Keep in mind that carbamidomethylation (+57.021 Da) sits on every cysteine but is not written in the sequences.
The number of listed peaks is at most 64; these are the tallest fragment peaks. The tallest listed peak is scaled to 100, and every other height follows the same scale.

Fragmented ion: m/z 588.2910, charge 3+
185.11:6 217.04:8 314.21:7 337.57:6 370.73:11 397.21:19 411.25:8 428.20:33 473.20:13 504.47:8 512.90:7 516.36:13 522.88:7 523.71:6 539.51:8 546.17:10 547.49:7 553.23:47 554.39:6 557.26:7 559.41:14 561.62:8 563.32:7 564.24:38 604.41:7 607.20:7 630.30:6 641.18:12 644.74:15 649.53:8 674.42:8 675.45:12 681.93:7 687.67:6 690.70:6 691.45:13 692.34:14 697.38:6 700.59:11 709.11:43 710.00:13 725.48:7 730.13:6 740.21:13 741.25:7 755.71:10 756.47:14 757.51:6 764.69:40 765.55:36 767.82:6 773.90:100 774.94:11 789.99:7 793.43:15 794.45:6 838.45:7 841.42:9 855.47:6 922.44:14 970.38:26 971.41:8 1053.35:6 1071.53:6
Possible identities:
* SEEER[Label:13C(6)15N(4)]VTETQK[Label:13C(6)15N(2)]NER[Label:13C(6)15N(4)] (prob. 99%)
Mods: a heavy SILAC label on R5, a heavy SILAC label on K11 and a heavy SILAC label on R14 | Monoisotopic mass: 1761.8488 Da | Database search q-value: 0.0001 | Observed mass: 1761.851 Da | Order not shown by the fragments: none
Assigned peaks:
185.11 6 y1
217.04 8 b2
314.21 7 y2
337.57 6 unassigned
370.73 11 b6^2
397.21 19 y6^2
411.25 8 unassigned
428.20 33 y3
473.20 13 y11^3
504.47 8 unassigned
512.90 7 unassigned
516.36 13 y12^3
522.88 7 unassigned
523.71 6 unassigned
539.51 8 unassigned
546.17 10 y4-H2O
547.49 7 unassigned
553.23 47 unassigned
554.39 6 unassigned
557.26 7 unassigned
559.41 14 y13^3
561.62 8 y9^2
563.32 7 unassigned
564.24 38 y4
604.41 7 unassigned
607.20 7 unassigned
630.30 6 unassigned
641.18 12 b5
644.74 15 y10^2
649.53 8 unassigned
674.42 8 y5-H2O
675.45 12 unassigned
681.93 7 unassigned
687.67 6 unassigned
690.70 6 unassigned
691.45 13 unassigned
692.34 14 y5
697.38 6 unassigned
700.59 11 unassigned
709.11 43 y11^2
710.00 13 unassigned
725.48 7 b12^2
730.13 6 unassigned
740.21 13 b6
741.25 7 b6 iso1
755.71 10 unassigned
756.47 14 unassigned
757.51 6 unassigned
764.69 40 unassigned
765.55 36 unassigned
767.82 6 unassigned
773.90 100 y12^2
774.94 11 unassigned
789.99 7 b13^2
793.43 15 y6
794.45 6 y6 iso1
838.45 7 y13^2
841.42 9 b7
855.47 6 unassigned
922.44 14 y7
970.38 26 b8
971.41 8 b8 iso1
1053.35 6 unassigned
1071.53 6 b9

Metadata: The sample originates from Homo sapiens. Recorded for this sample: strain: RPE-1; material: cell lysate; extract: GFP nanotrap immunoprecipitation; silac channels: GFP (light), GFP-SNX3 (medium), GFP-SNX12 (heavy). The proteins had been digested by trypsin. Measured on LTQ Orbitrap Velos (CID). Fragment m/z values are accurate only to about 0.5.